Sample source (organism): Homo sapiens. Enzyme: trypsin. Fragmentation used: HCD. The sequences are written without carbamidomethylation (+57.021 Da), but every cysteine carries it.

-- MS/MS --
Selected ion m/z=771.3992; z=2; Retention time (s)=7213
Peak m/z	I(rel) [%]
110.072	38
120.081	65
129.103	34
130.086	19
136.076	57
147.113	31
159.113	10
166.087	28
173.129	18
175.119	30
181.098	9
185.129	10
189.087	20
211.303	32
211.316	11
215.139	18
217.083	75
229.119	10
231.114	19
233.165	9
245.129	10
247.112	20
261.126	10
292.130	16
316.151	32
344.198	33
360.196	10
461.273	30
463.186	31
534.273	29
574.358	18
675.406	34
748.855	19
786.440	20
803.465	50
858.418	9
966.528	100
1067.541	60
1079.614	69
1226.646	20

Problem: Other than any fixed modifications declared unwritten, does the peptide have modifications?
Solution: Affirmative: oxidation on M4.

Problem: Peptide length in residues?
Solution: Its length is 13 residues.

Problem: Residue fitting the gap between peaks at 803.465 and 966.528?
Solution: The gap equals 163.063 and corresponds to tyrosine (Y), which has a residue mass of 163.063.

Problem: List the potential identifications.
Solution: SEVM(ox)LYQTINSLK, 0.99

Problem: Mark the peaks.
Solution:
mz,ion
129.103,y1-H2O
130.086,y1-NH3
136.076,Y immonium
147.113,y1
189.087,a2
215.139,TI internal
217.083,b2
229.119,EV internal
247.112,VM(ox) internal
261.126,M(ox)L internal
292.130,YQ internal
316.151,b3
360.196,VM(ox)L internal
461.273,y4
463.186,b4
574.358,y5
675.406,y6
786.440,y7-NH3
803.465,y7
966.528,y8
1079.614,y9
1226.646,y10

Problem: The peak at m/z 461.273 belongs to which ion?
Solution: The annotation at m/z 461.273 is y4, which stands for the last 4 residues (NSLK), charge 1+.

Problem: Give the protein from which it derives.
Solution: Chitinase-3-like protein 2 (CHI3L2, Q15782), residues 77 to 89.

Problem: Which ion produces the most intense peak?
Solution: The peak at m/z 966.528 comes from y8, that is, the last 8 residues (YQTINSLK), charge 1+.

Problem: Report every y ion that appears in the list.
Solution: y1, y4, y5, y6, y7, y8, y9 and y10.